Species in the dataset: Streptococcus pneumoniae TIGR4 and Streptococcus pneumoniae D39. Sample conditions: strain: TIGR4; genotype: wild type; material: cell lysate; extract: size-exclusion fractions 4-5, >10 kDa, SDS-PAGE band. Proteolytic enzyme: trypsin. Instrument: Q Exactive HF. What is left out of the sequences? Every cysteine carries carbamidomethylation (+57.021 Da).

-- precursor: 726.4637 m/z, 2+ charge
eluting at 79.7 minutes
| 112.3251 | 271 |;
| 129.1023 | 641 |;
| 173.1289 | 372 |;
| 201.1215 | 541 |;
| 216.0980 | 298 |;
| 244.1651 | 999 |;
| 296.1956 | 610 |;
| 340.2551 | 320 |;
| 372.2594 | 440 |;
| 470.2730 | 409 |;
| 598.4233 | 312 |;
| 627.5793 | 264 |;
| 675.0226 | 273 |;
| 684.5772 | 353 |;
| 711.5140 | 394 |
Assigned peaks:
- 244.1651: y2
- 372.2594: y3
- 598.4233: y5
- 711.5140: y6
- 201.1215: b2
- 129.1023: y1-H2O
- 296.1956: b3-H2O
- 173.1289: a2
Peptide: LSLANEILLIKPK
How sure: 90%
Mods: none
Chemical formula: C68H122N16O18
Theoretical neutral mass: 1450.9123 Da
Error: +0.4 ppm
Backbone bonds with an ion: 5 of 12
Order taken from the database: L1-S2, L3-I7, P12-K13